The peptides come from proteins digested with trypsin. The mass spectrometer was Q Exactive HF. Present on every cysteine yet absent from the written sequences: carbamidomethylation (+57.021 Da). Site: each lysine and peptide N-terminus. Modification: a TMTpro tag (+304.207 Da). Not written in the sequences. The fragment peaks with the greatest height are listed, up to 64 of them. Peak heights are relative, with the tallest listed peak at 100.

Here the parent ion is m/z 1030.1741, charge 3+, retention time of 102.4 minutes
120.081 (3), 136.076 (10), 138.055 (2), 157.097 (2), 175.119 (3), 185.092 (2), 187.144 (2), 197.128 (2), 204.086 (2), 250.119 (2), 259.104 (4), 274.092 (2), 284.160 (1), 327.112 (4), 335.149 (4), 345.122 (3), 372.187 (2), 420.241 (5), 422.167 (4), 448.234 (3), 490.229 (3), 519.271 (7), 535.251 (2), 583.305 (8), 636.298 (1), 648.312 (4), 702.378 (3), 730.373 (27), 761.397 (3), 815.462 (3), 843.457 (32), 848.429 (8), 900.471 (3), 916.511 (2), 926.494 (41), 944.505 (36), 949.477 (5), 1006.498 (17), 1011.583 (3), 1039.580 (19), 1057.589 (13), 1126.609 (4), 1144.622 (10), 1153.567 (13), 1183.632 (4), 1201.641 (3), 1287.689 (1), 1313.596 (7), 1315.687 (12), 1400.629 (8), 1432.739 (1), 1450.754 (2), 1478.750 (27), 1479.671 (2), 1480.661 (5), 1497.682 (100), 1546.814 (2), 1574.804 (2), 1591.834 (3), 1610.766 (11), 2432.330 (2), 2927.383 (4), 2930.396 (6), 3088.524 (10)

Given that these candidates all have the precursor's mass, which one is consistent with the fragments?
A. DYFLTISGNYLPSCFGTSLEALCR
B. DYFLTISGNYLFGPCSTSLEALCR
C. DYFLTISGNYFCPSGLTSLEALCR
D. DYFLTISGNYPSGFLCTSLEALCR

A: DYFLTISGNYLPSCFGTSLEALCR. Series b and y, matched ions: 25 for A, 21 for B, 19 for C and 19 for D.

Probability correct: 99%
Peak assignments: 120.08 [imm F] | 136.08 [imm Y] | 157.10 [PS-CO internal] | 175.12 [y1] | 185.09 [PS internal] | 259.10 [SGN internal] | 327.11 [PSC-H2O internal] | 335.15 [y2] | 345.12 [PSC internal] | 372.19 [ISGN internal] | 420.24 [b1] | 422.17 [SGNY internal] | 448.23 [y3] | 519.27 [y4] | 583.31 [b2] | 648.31 [y5] | 702.38 [a3] | 730.37 [b3] | 761.40 [y6] | 815.46 [a4] | 843.46 [b4] | 848.43 [y7] | 916.51 [a5] | 926.49 [b5-H2O] | 944.51 [b5] | 949.48 [y8] | 1006.50 [y9] | 1039.58 [b6-H2O] | 1057.59 [b6] | 1126.61 [b7-H2O] | 1144.62 [b7] | 1153.57 [y10] | 1183.63 [b8-H2O] | 1201.64 [b8] | 1287.69 [a9] | 1313.60 [y11] | 1315.69 [b9] | 1400.63 [y12] | 1450.75 [a10] | 1478.75 [b10] | 1479.67 [y13-H2O] | 1480.66 [y13-NH3] | 1497.68 [y13] | 1574.80 [b11-NH3] | 1591.83 [b11] | 1610.77 [y14] | 3088.52 [parent]